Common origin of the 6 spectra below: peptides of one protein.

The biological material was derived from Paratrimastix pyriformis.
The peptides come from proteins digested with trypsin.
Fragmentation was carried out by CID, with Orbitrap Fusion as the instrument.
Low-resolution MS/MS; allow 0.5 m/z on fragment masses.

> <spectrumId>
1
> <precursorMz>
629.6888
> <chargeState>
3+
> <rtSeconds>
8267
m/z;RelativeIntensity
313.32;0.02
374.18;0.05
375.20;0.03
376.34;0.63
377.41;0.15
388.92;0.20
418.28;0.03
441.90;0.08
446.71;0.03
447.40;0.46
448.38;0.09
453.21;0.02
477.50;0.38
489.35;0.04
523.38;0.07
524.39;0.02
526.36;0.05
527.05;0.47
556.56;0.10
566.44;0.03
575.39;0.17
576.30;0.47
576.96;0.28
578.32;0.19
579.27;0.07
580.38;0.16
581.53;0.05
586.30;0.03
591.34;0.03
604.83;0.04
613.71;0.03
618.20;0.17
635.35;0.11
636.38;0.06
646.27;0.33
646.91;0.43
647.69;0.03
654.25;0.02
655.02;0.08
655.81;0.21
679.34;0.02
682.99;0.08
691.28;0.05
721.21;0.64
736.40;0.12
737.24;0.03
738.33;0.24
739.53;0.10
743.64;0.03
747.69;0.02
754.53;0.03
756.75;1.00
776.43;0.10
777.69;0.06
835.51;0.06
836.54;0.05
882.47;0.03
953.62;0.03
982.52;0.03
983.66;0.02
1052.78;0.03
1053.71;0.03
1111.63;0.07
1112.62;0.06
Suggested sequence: [TMT6plex]-TLFFPM[Oxidation]EPVGFK[TMT6plex] - 99%
Peak labels: 376.34 is y1 | 377.41 is y1 M+1 | 388.92 is y5 2+ | 453.21 is y6 2+ | 523.38 is y2 | 524.39 is y2 M+1 | 527.05 is y7 2+ | 556.56 is b7 2+ | 575.39 is y8 2+ | 580.38 is y3 | 581.53 is y3 M+1 | 591.34 is b3 | 604.83 is b8 2+ | 679.34 is y4 | 682.99 is b10 2+ | 738.33 is b4 | 739.53 is b4 M+1 | 756.75 is b11 2+ | 776.43 is y5 | 835.51 is b5 | 982.52 is b6 | 1111.63 is b7 | 1112.62 is b7 M+1

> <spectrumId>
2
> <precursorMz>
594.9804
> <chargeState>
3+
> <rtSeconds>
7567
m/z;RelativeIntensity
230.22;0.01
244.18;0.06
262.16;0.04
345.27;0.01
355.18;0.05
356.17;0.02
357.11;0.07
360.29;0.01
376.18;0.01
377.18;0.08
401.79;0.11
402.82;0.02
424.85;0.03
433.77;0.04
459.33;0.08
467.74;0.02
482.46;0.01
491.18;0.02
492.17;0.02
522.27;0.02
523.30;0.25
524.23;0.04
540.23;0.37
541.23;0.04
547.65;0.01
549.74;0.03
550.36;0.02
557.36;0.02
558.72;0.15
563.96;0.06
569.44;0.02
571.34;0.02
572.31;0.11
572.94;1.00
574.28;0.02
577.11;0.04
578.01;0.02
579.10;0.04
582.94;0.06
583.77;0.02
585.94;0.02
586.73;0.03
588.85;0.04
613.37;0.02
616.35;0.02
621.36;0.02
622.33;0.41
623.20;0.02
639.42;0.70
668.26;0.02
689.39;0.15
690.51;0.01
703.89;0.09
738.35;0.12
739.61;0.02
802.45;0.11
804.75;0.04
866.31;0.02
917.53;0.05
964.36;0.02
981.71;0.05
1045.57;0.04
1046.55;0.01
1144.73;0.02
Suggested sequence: [TMT6plex]-VTQMLDQVVYDSR - 99%
Peak labels: 244.18 is y2-H2O | 262.16 is y2 | 377.18 is y3 | 401.79 is b5 2+ | 424.85 is y7-H2O 2+ | 433.77 is y7 2+ | 459.33 is b6 2+ | 491.18 is y8 2+ | 522.27 is y4-H2O | 523.30 is b7 2+ | 540.23 is y4 | 563.96 is b8-H2O 2+ | 572.94 is b8 2+ | 621.36 is y5-H2O | 622.33 is b9 2+ | 639.42 is y5 | 689.39 is b4 | 690.51 is b4 M+1 | 703.89 is b10 2+ | 738.35 is y6 | 802.45 is b5 | 866.31 is y7 | 917.53 is b6 | 1045.57 is b7 | 1046.55 is b7 M+1

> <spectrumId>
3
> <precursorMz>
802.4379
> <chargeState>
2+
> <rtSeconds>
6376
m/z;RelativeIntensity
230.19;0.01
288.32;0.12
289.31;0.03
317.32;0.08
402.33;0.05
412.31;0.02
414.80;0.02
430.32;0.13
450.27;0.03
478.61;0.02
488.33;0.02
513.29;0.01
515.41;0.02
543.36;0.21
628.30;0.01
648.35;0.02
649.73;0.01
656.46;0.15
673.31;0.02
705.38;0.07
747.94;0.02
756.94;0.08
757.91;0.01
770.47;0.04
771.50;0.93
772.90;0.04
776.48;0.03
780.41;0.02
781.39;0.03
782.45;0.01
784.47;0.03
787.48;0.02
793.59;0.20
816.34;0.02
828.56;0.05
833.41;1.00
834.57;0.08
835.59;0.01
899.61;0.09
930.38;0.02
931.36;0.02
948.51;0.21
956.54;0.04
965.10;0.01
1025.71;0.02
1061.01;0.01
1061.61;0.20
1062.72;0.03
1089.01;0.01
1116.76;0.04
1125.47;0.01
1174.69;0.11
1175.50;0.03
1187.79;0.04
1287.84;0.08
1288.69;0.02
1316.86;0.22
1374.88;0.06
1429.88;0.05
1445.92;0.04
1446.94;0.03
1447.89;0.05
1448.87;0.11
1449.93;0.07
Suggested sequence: [TMT6plex]-SLLLDGAGC[Carbamidomethyl]AELR - 99%
Peak labels: 288.32 is y2 | 317.32 is b1 | 402.33 is a2 | 430.32 is b2 | 488.33 is y4 | 515.41 is a3 | 543.36 is b3 | 648.35 is y5 | 656.46 is b4 | 705.38 is y6 | 771.50 is b5 | 776.48 is y7 | 793.59 is precursor-H2O 2+ | 828.56 is b6 | 833.41 is y8 | 834.57 is y8 M+1 | 899.61 is b7 | 948.51 is y9 | 956.54 is b8 | 1061.61 is y10 | 1062.72 is y10 M+1 | 1116.76 is b9 | 1174.69 is y11 | 1175.50 is y11 M+1 | 1187.79 is b10 | 1287.84 is y12 | 1288.69 is y12 M+1 | 1316.86 is b11 | 1429.88 is b12

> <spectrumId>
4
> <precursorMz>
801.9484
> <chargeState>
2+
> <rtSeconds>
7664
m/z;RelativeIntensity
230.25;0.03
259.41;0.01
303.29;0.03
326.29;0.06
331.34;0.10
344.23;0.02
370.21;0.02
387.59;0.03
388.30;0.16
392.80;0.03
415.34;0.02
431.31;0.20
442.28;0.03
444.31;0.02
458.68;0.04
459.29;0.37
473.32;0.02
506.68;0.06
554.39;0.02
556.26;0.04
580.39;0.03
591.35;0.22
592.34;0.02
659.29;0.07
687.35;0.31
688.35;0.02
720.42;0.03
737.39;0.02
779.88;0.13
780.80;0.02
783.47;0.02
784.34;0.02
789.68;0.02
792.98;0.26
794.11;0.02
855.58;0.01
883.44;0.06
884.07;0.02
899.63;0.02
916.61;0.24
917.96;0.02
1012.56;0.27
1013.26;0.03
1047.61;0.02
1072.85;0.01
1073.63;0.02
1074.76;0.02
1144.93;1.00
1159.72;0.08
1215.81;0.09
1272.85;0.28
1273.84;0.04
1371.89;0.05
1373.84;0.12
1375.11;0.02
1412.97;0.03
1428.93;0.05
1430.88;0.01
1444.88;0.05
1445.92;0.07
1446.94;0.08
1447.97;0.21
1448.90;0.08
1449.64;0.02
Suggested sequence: [TMT6plex]-TGAPMPVEFLVGR - 99%
Peak labels: 303.29 is a1 | 331.34 is y3 or b1 | 370.21 is b2-H2O | 388.30 is b2 | 431.31 is a3 | 459.29 is b3 | 556.26 is b4 | 591.35 is y5 | 592.34 is y5 M+1 | 687.35 is b5 | 688.35 is b5 M+1 | 720.42 is y6 | 784.34 is b6 | 792.98 is precursor-H2O 2+ | 883.44 is b7 | 916.61 is y8 | 1012.56 is b8 | 1047.61 is y9 | 1144.93 is y10 | 1159.72 is b9 | 1215.81 is y11 | 1272.85 is y12 or b10 | 1371.89 is b11 | 1428.93 is b12

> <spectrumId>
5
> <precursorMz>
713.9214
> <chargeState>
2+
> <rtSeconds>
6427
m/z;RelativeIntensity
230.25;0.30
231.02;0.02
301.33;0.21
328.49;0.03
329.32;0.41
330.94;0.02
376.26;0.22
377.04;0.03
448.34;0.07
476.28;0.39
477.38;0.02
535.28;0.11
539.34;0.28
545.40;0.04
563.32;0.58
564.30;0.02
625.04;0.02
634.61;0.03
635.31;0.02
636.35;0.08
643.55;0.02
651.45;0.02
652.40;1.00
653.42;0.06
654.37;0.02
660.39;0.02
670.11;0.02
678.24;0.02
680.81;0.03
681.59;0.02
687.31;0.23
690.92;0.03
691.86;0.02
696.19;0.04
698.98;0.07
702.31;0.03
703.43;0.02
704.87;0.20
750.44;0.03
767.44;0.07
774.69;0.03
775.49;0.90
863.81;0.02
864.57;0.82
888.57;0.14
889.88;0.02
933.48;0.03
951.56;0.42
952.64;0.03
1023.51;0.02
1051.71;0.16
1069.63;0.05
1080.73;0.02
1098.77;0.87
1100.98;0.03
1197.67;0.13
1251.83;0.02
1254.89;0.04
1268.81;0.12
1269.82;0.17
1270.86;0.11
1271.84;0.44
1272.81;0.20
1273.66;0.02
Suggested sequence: [TMT6plex]-VFSPDIYK[TMT6plex] - 99%
Peak labels: 301.33 is a1 | 329.32 is b1 | 376.26 is y1 | 448.34 is a2 | 476.28 is b2 or y6 2+ | 535.28 is a3 | 539.34 is y2 | 545.40 is b3-H2O | 563.32 is b3 | 564.30 is b3 M+1 | 652.40 is y3 | 653.42 is y3 M+1 | 660.39 is b4 | 704.87 is precursor-H2O 2+ | 750.44 is y4-NH3 | 767.44 is y4 | 775.49 is b5 | 864.57 is y5 | 888.57 is b6 | 933.48 is y6-H2O | 951.56 is y6 | 952.64 is y6 M+1 | 1051.71 is b7 | 1080.73 is y7-H2O | 1098.77 is y7

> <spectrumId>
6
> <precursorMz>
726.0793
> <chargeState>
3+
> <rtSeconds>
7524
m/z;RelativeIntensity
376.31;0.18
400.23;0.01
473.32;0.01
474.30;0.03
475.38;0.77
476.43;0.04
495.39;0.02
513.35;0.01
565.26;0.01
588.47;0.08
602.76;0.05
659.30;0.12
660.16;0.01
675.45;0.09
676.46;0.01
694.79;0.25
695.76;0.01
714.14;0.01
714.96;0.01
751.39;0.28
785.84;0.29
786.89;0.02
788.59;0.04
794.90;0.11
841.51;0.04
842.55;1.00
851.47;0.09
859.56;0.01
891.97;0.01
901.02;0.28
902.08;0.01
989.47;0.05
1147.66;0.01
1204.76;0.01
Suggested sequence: [TMT6plex]-DGASTDNVSAGLALSIVK[TMT6plex] - 99%
Peak labels: 376.31 is y1 | 473.32 is b3 | 475.38 is y2 | 476.43 is y2 M+1 | 588.47 is y3 | 602.76 is b11 2+ | 659.30 is b12 2+ | 675.45 is y4 | 676.46 is y4 M+1 | 694.79 is b13 2+ | 751.39 is b14 2+ | 785.84 is b15-H2O 2+ | 788.59 is y5 | 794.90 is b15 2+ | 841.51 is y6-H2O | 842.55 is b16-H2O 2+ or y6-NH3 | 851.47 is b16 2+ | 901.02 is b17 2+ | 989.47 is b8

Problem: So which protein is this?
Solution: N-acetyl-D-glucosamine kinase (PAPYR_4135, A0ABQ8UMP5).